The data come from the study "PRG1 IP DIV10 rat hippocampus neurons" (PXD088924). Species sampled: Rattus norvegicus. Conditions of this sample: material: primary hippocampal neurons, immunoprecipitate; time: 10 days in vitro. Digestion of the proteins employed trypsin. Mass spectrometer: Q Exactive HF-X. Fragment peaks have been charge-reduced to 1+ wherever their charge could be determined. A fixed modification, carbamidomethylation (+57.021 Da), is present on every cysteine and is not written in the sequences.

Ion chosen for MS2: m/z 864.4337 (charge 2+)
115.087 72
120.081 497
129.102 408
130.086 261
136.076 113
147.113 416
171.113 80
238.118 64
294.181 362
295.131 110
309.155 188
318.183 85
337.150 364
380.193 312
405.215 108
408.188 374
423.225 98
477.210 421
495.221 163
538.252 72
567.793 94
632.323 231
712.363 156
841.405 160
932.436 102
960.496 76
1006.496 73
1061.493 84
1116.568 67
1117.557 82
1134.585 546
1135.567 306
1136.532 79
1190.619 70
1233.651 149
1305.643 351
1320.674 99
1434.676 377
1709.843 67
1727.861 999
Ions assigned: 147.113 -> y1+, 294.181 -> y2+, 423.225 -> y3+, 538.252 -> y4+, 1134.585 -> y9+, 567.793 -> y9++, 1233.651 -> y10+, 1320.674 -> y11+, 337.150 -> b4+, 408.188 -> b5+, 495.221 -> b6+, 1190.619 -> b12+, 1305.643 -> b13+, 1434.676 -> b14+, 129.102 -> y1-H2O+, 130.086 -> y1-NH3+, 405.215 -> y3-H2O+, 1116.568 -> y9-H2O+, 1117.557 -> y9-NH3+, 477.210 -> b6-H2O+, 309.155 -> a4+, 380.193 -> a5+, 1727.861 -> prec+, 712.363 -> PLRTED internal, 120.081 -> immonium F
Best hit: [-17.0265]-QAGPASVPLRTEDEFK (confidence 99%)
Modifications: cyclisation to pyroglutamate on the N-terminus
Molecular formula: C76H118N20O26
Mass error: +0.1 ppm
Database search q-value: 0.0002